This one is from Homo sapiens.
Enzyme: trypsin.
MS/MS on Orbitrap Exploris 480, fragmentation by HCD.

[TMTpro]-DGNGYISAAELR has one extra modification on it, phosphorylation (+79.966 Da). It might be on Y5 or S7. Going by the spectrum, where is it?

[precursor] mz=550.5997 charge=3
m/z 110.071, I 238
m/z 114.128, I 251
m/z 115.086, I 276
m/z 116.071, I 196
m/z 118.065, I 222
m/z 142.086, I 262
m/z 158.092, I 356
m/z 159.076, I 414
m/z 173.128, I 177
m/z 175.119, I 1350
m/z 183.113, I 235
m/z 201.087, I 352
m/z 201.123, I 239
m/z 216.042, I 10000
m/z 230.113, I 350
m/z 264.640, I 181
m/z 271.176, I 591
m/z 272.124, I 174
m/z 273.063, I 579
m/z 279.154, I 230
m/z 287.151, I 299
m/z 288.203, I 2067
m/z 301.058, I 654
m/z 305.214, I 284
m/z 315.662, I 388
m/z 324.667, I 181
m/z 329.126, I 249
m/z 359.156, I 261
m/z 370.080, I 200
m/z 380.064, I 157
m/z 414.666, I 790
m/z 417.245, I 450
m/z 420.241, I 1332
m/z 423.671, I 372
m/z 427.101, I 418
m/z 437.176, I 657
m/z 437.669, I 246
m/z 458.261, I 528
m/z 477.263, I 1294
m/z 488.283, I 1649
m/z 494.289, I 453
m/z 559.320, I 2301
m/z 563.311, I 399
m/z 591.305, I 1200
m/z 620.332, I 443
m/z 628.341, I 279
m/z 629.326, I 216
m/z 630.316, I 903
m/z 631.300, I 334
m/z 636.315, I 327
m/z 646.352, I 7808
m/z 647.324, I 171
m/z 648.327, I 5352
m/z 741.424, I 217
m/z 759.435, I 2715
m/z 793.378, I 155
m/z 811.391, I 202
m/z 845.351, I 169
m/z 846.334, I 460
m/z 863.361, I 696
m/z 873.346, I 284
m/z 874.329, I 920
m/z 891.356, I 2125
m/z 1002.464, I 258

The modification resides on Y5; written in full, [TMTpro]-DGNGY[Phospho]ISAAELR. The ions y6 at 646.352, y7 at 759.435 and b5 at 891.356 fit Y5 and not S7.

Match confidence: high, 99%
Assignments:
158.092,y1-NH3
159.076,int SA
173.128,int IS-CO
175.119,y1
183.113,int IS-H2O
201.087,int AE
201.123,int IS
216.042,imm. Y(ph)
230.113,int SAA
271.176,y2-NH3
272.124,int AAE
273.063,int GY[Phospho]-CO
288.203,y2
301.058,int GY[Phospho]
305.214,intact tag
359.156,int SAAE
417.245,y3
420.241,b1
477.263,b2
488.283,y4
559.320,y5
563.311,a3
591.305,b3
620.332,a4
628.341,y6-H2O
629.326,y6-NH3
630.316,b4-H2O
631.300,b4-NH3
646.352,y6
648.327,b4
741.424,y7-H2O
759.435,y7
863.361,a5
873.346,b5-H2O
874.329,b5-NH3
891.356,b5
1002.464,y8